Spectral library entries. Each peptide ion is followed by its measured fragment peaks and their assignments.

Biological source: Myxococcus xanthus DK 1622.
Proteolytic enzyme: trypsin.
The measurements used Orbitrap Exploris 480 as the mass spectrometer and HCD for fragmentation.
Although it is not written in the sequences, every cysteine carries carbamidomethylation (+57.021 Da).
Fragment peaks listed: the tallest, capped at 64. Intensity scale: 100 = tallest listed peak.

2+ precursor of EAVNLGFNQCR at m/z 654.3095
254.151 2
273.120 2
277.119 3
282.146 3 b3-H2O
285.157 2 internal-AVN
300.156 3 b3
304.166 6
335.150 2 y2
369.175 2
371.243 2
389.256 7
396.190 3 b4-H2O
402.246 2
414.199 3 b4
428.217 2
433.208 5
435.204 2
463.206 4 y3
478.714 2
503.260 3
509.275 3 b5-H2O
509.751 2
527.279 2 b5
530.307 5
554.278 2 y9++
560.282 21
567.274 2 b6-NH3
577.249 6 y4
583.361 4
589.288 4
597.802 37
626.366 2
637.313 3
645.346 4
645.831 5
646.322 3
648.797 3
649.311 2
659.349 22
665.305 3
683.321 3
713.318 4
724.320 8 y5
748.351 3
764.330 2
781.342 41 y6
790.389 21
822.409 10
834.384 3
851.382 2
857.402 2
863.372 4
869.391 3
894.425 10 y7
919.432 25
991.453 3 y8-NH3
1007.501 2
1008.472 17 y8
1049.475 3
1066.501 100
1099.618 3
1107.542 3 y9
1141.494 4
1194.596 2
Reliability: 0.99

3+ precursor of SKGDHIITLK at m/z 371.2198
253.094 7
257.179 23
260.197 15 y2
263.125 13 b5++
267.001 5
284.172 18
285.010 65
286.152 8
292.101 6
304.163 11
305.668 6
308.172 6
310.115 22
312.178 14
313.186 6
319.665 6 b6++
321.672 7
333.172 12
336.535 6
342.211 5 y9+++
355.071 100
361.245 22 y3
362.743 15 y6++
365.218 10 p-H2O+++
376.209 6 b7++
391.711 10
395.204 5
399.200 6
417.730 7 b8-H2O++
421.713 8
422.204 14
423.195 17
425.264 12
431.240 8
439.213 6
439.758 11 y8-H2O++
442.237 5
448.765 44 y8++
451.234 7
474.331 28 y4
497.250 6 a5
498.268 8
507.242 22
512.292 9
512.815 7 y9++
513.353 37
522.268 6
525.243 41 b5
546.292 9
569.309 11
570.320 5
587.414 14 y5
588.323 7
619.318 5
637.335 6
638.327 10 b6
644.320 5
645.360 11
646.309 5
732.372 21
735.417 5
736.420 8
834.451 6 b8-H2O
843.390 6
Reliability: 0.99

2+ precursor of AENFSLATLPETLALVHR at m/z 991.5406
254.149 3
262.121 3 internal-NF
312.178 7 y2
315.131 12 b3
331.142 3
372.152 3
403.171 2
411.250 5 y3
434.205 4 a4
462.199 4 b4
497.238 3
524.335 4 y4
531.220 3 b5-H2O
549.231 5 b5
595.372 3 y5
617.291 4
634.310 3
641.322 2
644.309 8 b6-H2O
645.293 5 b6-NH3
662.332 3
715.346 3 b7-H2O
716.332 4 b7-NH3
733.354 7 b7
739.373 2
749.817 4
767.909 3
809.478 3
816.395 8 b8-H2O
876.472 3
899.479 4
911.457 3
929.481 10 b9-H2O
930.017 3
947.503 4 y17-NH3++
973.503 6
982.510 4
1035.596 100 y9
1035.878 4
1127.521 4
1130.564 4
1148.681 26 y10
1154.548 3
1187.089 3
1249.722 39 y11
1291.657 3
1320.765 39 y12
1322.685 9
1433.865 9 y13
1435.741 4
1520.888 17 y14
Reliability: 0.99